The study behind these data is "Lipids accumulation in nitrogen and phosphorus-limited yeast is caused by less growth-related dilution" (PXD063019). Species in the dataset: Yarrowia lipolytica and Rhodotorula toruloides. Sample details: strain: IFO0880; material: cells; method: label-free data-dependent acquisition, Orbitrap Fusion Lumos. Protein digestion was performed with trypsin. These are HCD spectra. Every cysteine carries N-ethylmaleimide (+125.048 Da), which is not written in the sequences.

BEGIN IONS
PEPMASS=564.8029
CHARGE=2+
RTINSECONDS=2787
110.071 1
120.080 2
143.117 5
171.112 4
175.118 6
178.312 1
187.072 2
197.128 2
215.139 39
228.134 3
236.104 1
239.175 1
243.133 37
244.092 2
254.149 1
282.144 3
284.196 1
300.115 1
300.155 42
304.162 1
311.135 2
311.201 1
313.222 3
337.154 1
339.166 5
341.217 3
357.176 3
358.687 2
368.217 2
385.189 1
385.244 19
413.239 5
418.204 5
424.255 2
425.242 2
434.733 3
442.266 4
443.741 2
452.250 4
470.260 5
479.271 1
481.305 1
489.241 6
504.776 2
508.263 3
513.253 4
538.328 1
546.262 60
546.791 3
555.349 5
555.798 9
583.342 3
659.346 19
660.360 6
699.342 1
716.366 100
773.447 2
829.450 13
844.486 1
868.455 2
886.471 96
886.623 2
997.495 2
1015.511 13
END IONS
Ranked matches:
- LEGLGLGANER | very strong
Chemical formula: C47H81N15O17 | Calculated mass: 1127.5935 Da | Error: -2.0 ppm | Share of listed intensity explained: 91% | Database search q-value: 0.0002 | Order not shown by the fragments: none
Labelled peaks: y1 = 175.118, y2 = 304.162, y3 = 418.204, y4 = 489.241, y5 = 546.262, y6 = 659.346, y7 = 716.366, y7(2+) = 358.687, y8 = 829.450, y9 = 886.471, y9(2+) = 443.741, y10 = 1015.511, y10(2+) = 508.263, b2 = 243.133, b3 = 300.155, b4 = 413.239, b5 = 470.260, b6 = 583.342, y7-NH3 = 699.342, y9-H2O = 868.455, y9-H2O(2+) = 434.733, y10-H2O = 997.495, b3-H2O = 282.144, b5-H2O = 452.250, a2 = 215.139, a4 = 385.244, a5 = 442.266, a6 = 555.349, precursor-H2O(2+) = 555.798, internal GL-CO = 143.117, internal GL = 171.112, internal EG = 187.072, internal GLG = 228.134, internal NE = 244.092, internal LGL = 284.196, internal GLGL = 341.217, internal EGLG = 357.176